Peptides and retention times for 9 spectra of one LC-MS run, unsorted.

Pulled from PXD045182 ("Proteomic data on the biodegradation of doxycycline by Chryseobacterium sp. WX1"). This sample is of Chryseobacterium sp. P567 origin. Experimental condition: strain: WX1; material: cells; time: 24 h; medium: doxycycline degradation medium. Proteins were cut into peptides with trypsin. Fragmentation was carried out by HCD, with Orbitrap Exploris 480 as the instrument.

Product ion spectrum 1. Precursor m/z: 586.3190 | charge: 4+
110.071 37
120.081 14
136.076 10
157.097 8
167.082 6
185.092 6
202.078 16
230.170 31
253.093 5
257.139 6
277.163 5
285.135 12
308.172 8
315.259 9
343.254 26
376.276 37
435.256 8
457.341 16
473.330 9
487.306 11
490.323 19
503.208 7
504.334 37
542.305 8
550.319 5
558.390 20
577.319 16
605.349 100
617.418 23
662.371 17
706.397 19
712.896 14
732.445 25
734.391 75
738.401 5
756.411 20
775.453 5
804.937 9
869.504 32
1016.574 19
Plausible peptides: {"(+229.16)-IFDEPSTGLHFHDIQK(+229.16)": 0.99}
Assigned peaks:
110.071 37 imm. H
120.081 14 imm. F
136.076 10 none
157.097 8 int. PS-28
167.082 6 int. PS-18
185.092 6 int. PS
202.078 16 none
230.170 31 intact tag
253.093 5 int. HD
257.139 6 int. HF-28
277.163 5 none
285.135 12 int. HF
308.172 8 int. GLH
315.259 9 a1
343.254 26 b1
376.276 37 y1
435.256 8 y5^2
457.341 16 none
473.330 9 none
487.306 11 y2-17
490.323 19 b2
503.208 7 none
504.334 37 y2
542.305 8 none
550.319 5 none
558.390 20 none
577.319 16 y7^2
605.349 100 b3
617.418 23 y3
662.371 17 y9^2
706.397 19 a4
712.896 14 y10^2
732.445 25 y4
734.391 75 b4
738.401 5 none
756.411 20 y11^2
775.453 5 none
804.937 9 y12^2
869.504 32 y5
1016.574 19 y6
Eluted at 33.2 min

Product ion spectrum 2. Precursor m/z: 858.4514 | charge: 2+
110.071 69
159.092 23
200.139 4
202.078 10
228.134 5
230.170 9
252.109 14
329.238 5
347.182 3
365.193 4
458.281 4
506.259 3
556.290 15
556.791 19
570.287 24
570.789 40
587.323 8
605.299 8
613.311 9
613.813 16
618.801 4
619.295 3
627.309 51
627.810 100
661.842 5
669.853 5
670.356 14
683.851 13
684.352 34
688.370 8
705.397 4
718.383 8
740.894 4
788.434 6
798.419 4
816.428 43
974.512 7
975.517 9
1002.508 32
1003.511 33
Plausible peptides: {"(+229.16)-VEETQWHNLIAF": 0.99}
Assigned peaks:
110.071 69 imm. H
159.092 23 imm. W
200.139 4 int. NL-28
202.078 10 none
228.134 5 int. NL
230.170 9 intact tag
252.109 14 int. HN
329.238 5 b1
347.182 3 none
365.193 4 int. HNL
458.281 4 b2
506.259 3 y8-17^2
556.290 15 y9-18^2
556.791 19 y9-18^2 13C
570.287 24 b7^2
570.789 40 none
587.323 8 b3
605.299 8 none
613.311 9 none
613.813 16 none
618.801 4 b8-17^2
619.295 3 none
627.309 51 b8^2
627.810 100 none
661.842 5 none
669.853 5 none
670.356 14 b4-18
683.851 13 b9^2
684.352 34 none
688.370 8 b4
705.397 4 none
718.383 8 none
740.894 4 none
788.434 6 a5
798.419 4 b5-18
816.428 43 b5
974.512 7 a6
975.517 9 a6 13C
1002.508 32 b6
1003.511 33 b6 13C
Eluted at 41.3 min

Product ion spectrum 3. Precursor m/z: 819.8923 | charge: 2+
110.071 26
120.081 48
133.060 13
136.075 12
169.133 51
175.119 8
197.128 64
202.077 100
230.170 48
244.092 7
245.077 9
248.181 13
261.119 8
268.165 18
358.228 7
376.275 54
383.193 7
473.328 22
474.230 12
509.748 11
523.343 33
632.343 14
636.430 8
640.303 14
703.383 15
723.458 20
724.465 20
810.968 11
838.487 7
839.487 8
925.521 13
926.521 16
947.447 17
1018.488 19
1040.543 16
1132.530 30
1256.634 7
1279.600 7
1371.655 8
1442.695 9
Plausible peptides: {"(+229.16)-SLSDADEANFVAGN": 0.99}
Assigned peaks:
110.071 26 none
120.081 48 imm. F
133.060 13 y1
136.075 12 none
169.133 51 none
175.119 8 none
197.128 64 none
202.077 100 none
230.170 48 intact tag
244.092 7 y3-17
245.077 9 none
248.181 13 none
261.119 8 y3
268.165 18 none
358.228 7 none
376.275 54 none
383.193 7 none
473.328 22 none
474.230 12 none
509.748 11 none
523.343 33 none
632.343 14 b4
636.430 8 none
640.303 14 none
703.383 15 b5
723.458 20 none
724.465 20 none
810.968 11 none
838.487 7 none
839.487 8 none
925.521 13 none
926.521 16 none
947.447 17 b7
1018.488 19 b8
1040.543 16 none
1132.530 30 b9
1256.634 7 none
1279.600 7 b10
1371.655 8 none
1442.695 9 none
Eluted at 29.8 min

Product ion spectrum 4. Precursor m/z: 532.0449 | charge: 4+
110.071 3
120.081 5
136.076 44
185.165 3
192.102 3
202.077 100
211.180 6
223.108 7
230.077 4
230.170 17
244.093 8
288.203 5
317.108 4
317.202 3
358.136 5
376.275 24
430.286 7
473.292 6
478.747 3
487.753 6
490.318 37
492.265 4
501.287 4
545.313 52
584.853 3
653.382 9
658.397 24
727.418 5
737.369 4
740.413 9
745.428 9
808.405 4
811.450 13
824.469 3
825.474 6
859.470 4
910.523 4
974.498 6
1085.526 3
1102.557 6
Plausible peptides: {"(+229.16)-SLDLSNDQLVASYNK(+229.16)": 0.99}
Assigned peaks:
110.071 3 none
120.081 5 none
136.076 44 imm. Y
185.165 3 none
192.102 3 none
202.077 100 none
211.180 6 none
223.108 7 none
230.077 4 int. ND
230.170 17 intact tag
244.093 8 int. DQ
288.203 5 none
317.108 4 int. SND
317.202 3 b1
358.136 5 int. NDQ
376.275 24 y1
430.286 7 b2
473.292 6 y2-17
478.747 3 none
487.753 6 none
490.318 37 y2
492.265 4 none
501.287 4 none
545.313 52 b3
584.853 3 none
653.382 9 y3
658.397 24 b4
727.418 5 b5-18
737.369 4 none
740.413 9 y4
745.428 9 b5
808.405 4 none
811.450 13 y5
824.469 3 none
825.474 6 none
859.470 4 b6
910.523 4 y6
974.498 6 b7
1085.526 3 b8-17
1102.557 6 b8
Eluted at 34.3 min

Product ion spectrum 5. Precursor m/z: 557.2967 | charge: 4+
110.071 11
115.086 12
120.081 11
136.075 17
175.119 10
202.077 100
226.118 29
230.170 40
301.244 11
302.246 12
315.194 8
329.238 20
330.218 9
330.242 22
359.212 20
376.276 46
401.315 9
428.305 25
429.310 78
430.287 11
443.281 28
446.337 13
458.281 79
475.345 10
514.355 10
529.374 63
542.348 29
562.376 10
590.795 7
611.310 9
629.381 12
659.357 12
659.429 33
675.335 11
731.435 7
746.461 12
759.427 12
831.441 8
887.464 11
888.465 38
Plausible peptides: {"(+229.16)-GVGVSSDGTGTSVM(+15.99)SPSVK(+229.16)": 0.99}
Assigned peaks:
110.071 11 none
115.086 12 none
120.081 11 none
136.075 17 none
175.119 10 none
202.077 100 none
226.118 29 none
230.170 40 intact tag
301.244 11 none
302.246 12 none
315.194 8 none
329.238 20 none
330.218 9 y4^2
330.242 22 none
359.212 20 none
376.276 46 y1
401.315 9 none
428.305 25 none
429.310 78 none
430.287 11 none
443.281 28 b3
446.337 13 none
458.281 79 none
475.345 10 y2
514.355 10 a4
529.374 63 none
542.348 29 b4
562.376 10 y3
590.795 7 none
611.310 9 none
629.381 12 b5
659.357 12 none
659.429 33 y4
675.335 11 none
731.435 7 none
746.461 12 y5
759.427 12 none
831.441 8 b7
887.464 11 none
888.465 38 b8
Eluted at 24.4 min

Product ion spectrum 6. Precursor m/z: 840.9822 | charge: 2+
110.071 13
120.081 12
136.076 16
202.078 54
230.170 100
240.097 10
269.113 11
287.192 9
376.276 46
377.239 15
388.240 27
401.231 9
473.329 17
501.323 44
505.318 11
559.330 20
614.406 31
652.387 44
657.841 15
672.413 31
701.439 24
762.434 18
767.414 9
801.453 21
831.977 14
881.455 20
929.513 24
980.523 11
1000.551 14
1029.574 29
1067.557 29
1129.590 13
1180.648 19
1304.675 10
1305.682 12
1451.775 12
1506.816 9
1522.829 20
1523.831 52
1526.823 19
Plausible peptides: {"(+229.16)-GTIISVNDFEK(+229.16)": 0.99}
Assigned peaks:
110.071 13 none
120.081 12 imm. F
136.076 16 none
202.078 54 none
230.170 100 intact tag
240.097 10 none
269.113 11 none
287.192 9 b1
376.276 46 y1
377.239 15 none
388.240 27 b2
401.231 9 none
473.329 17 a3
501.323 44 b3
505.318 11 y2
559.330 20 none
614.406 31 b4
652.387 44 y3
657.841 15 none
672.413 31 none
701.439 24 b5
762.434 18 none
767.414 9 y4
801.453 21 none
831.977 14 parent-18^2
881.455 20 y5
929.513 24 none
980.523 11 y6
1000.551 14 none
1029.574 29 b8
1067.557 29 y7
1129.590 13 none
1180.648 19 y8
1304.675 10 none
1305.682 12 b10
1451.775 12 none
1506.816 9 none
1522.829 20 none
1523.831 52 none
1526.823 19 none
Eluted at 35.8 min

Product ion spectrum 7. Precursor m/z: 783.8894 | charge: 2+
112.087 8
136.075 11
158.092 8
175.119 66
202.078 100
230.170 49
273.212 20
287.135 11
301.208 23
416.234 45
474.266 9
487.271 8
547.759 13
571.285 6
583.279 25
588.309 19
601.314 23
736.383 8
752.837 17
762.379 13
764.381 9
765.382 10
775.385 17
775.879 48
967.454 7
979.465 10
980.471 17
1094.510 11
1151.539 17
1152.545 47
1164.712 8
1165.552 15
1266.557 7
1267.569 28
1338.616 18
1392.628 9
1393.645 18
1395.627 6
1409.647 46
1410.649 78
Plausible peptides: {"(+229.16)-AN(+0.98)ANYTNNAVER": 0.99}
Assigned peaks:
112.087 8 imm. R-17
136.075 11 imm. Y
158.092 8 y1-17
175.119 66 y1
202.078 100 none
230.170 49 intact tag
273.212 20 a1
287.135 11 y2-17
301.208 23 b1
416.234 45 b2
474.266 9 y4
487.271 8 b3
547.759 13 none
571.285 6 y5-17
583.279 25 none
588.309 19 y5
601.314 23 b4
736.383 8 a5
752.837 17 none
762.379 13 none
764.381 9 b5
765.382 10 none
775.385 17 none
775.879 48 none
967.454 7 none
979.465 10 b7
980.471 17 none
1094.510 11 none
1151.539 17 y10
1152.545 47 none
1164.712 8 none
1165.552 15 none
1266.557 7 y11
1267.569 28 none
1338.616 18 none
1392.628 9 none
1393.645 18 none
1395.627 6 none
1409.647 46 none
1410.649 78 none
Eluted at 15.2 min

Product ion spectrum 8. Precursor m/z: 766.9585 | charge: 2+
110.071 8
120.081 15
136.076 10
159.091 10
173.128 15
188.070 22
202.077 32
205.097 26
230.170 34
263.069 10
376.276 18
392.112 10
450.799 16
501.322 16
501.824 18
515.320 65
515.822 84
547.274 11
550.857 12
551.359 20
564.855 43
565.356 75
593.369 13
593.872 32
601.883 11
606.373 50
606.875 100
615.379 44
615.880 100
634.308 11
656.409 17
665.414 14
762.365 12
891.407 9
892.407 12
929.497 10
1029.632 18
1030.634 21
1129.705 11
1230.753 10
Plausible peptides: {"(+229.16)-K(+229.16)LAEEVTVW": 0.99}
Assigned peaks:
110.071 8 none
120.081 15 none
136.076 10 none
159.091 10 imm. W
173.128 15 none
188.070 22 none
202.077 32 none
205.097 26 y1
230.170 34 intact tag
263.069 10 none
376.276 18 none
392.112 10 none
450.799 16 b4^2
501.322 16 none
501.824 18 none
515.320 65 b5^2
515.822 84 b5^2 13C
547.274 11 none
550.857 12 none
551.359 20 none
564.855 43 b6^2
565.356 75 none
593.369 13 none
593.872 32 none
601.883 11 none
606.373 50 b7-18^2
606.875 100 none
615.379 44 b7^2
615.880 100 none
634.308 11 none
656.409 17 none
665.414 14 none
762.365 12 y6
891.407 9 none
892.407 12 none
929.497 10 none
1029.632 18 b5
1030.634 21 b5 13C
1129.705 11 none
1230.753 10 none
Eluted at 36.4 min

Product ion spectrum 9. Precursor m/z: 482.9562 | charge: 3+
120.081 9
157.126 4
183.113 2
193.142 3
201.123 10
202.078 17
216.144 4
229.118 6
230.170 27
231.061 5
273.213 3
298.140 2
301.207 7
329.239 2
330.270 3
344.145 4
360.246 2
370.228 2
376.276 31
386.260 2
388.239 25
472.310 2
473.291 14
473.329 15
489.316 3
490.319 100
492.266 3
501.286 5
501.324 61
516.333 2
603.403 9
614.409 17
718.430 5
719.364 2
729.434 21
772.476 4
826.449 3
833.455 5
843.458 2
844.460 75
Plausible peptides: {"(+229.16)-ASILDN(+0.98)INK(+229.16)": 0.99}
Assigned peaks:
120.081 9 none
157.126 4 none
183.113 2 int. SI-18
193.142 3 none
201.123 10 int. SI
202.078 17 none
216.144 4 none
229.118 6 int. LD
230.170 27 intact tag
231.061 5 int. DN(+0.98)
273.213 3 a1
298.140 2 none
301.207 7 b1
329.239 2 none
330.270 3 none
344.145 4 int. LDN(+0.98)
360.246 2 a2
370.228 2 b2-18
376.276 31 y1
386.260 2 none
388.239 25 b2
472.310 2 y2-18
473.291 14 y2-17
473.329 15 a3
489.316 3 none
490.319 100 y2
492.266 3 none
501.286 5 none
501.324 61 b3
516.333 2 none
603.403 9 y3
614.409 17 b4
718.430 5 y4
719.364 2 none
729.434 21 b5
772.476 4 none
826.449 3 b6-18
833.455 5 y5
843.458 2 none
844.460 75 b6
Eluted at 34.5 min